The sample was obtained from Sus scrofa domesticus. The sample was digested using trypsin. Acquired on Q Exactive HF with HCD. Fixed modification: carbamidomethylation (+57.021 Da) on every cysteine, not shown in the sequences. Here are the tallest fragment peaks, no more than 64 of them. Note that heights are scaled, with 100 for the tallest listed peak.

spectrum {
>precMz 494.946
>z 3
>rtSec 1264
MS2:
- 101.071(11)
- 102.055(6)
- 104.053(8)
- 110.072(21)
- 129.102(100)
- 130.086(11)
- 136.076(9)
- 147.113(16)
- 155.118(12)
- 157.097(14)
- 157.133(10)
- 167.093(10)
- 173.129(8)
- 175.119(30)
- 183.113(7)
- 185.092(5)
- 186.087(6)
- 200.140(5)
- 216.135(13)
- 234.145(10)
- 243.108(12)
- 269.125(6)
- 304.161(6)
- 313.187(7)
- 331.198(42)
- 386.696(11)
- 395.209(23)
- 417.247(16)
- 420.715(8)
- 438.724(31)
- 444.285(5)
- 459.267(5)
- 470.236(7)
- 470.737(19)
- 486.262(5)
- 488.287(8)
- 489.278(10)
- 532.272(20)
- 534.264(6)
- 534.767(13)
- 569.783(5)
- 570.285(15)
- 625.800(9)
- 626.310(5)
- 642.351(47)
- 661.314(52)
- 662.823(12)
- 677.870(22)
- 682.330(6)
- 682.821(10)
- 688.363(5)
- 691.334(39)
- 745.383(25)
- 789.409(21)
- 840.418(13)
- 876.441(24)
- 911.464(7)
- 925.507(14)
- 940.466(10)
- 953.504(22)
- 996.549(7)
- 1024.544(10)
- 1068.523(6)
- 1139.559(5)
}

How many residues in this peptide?
A total of 13 residues.

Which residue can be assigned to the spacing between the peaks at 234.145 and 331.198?
With a residue mass of 97.053, proline (P) matches the gap of 97.053.

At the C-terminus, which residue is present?
Lysine, written K.

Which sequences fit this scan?
KAPLRDETQLPSK
Confidence in the match: 0.99
Not ruled out: none in contention

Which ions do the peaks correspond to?
y1+ (147.113); y2+ (234.145); y3+ (331.198); y4+ (444.285); y11++ (642.351); y12++ (677.870); b2+ (200.140); y1-H2O+ (129.102); y1-NH3+ (130.086); y2-H2O+ (216.135); y3-H2O+ (313.187); y3-H2O++ (157.097); b2-NH3+ (183.113); imm Q (101.071); imm E (102.055)